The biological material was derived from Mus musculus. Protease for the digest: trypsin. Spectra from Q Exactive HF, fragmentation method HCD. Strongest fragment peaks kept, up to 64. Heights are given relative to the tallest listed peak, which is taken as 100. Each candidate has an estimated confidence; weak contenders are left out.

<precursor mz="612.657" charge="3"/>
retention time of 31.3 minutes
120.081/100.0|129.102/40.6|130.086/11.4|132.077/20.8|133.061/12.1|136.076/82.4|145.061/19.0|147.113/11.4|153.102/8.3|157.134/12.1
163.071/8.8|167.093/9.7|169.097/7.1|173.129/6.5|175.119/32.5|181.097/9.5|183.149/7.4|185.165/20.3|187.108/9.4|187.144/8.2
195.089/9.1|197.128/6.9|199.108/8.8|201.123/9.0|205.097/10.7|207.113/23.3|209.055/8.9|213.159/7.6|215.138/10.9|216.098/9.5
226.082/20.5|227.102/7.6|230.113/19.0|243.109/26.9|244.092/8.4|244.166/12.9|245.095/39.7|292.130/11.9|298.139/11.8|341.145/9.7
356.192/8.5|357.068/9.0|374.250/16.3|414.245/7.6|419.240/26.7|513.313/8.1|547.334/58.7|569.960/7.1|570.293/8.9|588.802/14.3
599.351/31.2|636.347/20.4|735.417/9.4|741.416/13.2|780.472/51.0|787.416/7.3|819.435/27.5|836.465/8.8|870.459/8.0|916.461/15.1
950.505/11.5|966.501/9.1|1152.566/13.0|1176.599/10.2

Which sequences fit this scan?
* RILTDYGFEGHPFRK - 99%

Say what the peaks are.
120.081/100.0 immonium F|129.102/40.6 y1-H2O+|130.086/11.4 y1-NH3+|132.077/20.8 unknown|133.061/12.1 unknown|136.076/82.4 immonium Y|145.061/19.0 unknown|147.113/11.4 y1+|153.102/8.3 unknown|157.134/12.1 unknown
163.071/8.8 unknown|167.093/9.7 unknown|169.097/7.1 unknown|173.129/6.5 unknown|175.119/32.5 unknown|181.097/9.5 unknown|183.149/7.4 unknown|185.165/20.3 unknown|187.108/9.4 unknown|187.144/8.2 unknown
195.089/9.1 unknown|197.128/6.9 unknown|199.108/8.8 unknown|201.123/9.0 unknown|205.097/10.7 unknown|207.113/23.3 unknown|209.055/8.9 unknown|213.159/7.6 unknown|215.138/10.9 unknown|216.098/9.5 unknown
226.082/20.5 unknown|227.102/7.6 unknown|230.113/19.0 unknown|243.109/26.9 unknown|244.092/8.4 unknown|244.166/12.9 unknown|245.095/39.7 unknown|292.130/11.9 unknown|298.139/11.8 unknown|341.145/9.7 unknown
356.192/8.5 unknown|357.068/9.0 unknown|374.250/16.3 unknown|414.245/7.6 unknown|419.240/26.7 unknown|513.313/8.1 unknown|547.334/58.7 y4+|569.960/7.1 unknown|570.293/8.9 unknown|588.802/14.3 unknown
599.351/31.2 b5+|636.347/20.4 unknown|735.417/9.4 unknown|741.416/13.2 y6+|780.472/51.0 unknown|787.416/7.3 unknown|819.435/27.5 b7+|836.465/8.8 unknown|870.459/8.0 y7+|916.461/15.1 unknown
950.505/11.5 unknown|966.501/9.1 b8+|1152.566/13.0 b10+|1176.599/10.2 unknown

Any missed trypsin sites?
2 (after R1 and R14).

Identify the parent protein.
NADH dehydrogenase [ubiquinone] iron-sulfur protein 3, mitochondrial (Ndufs3, Q9DCT2), residues 185 to 199.

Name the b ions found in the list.
b5, b7, b8 and b10.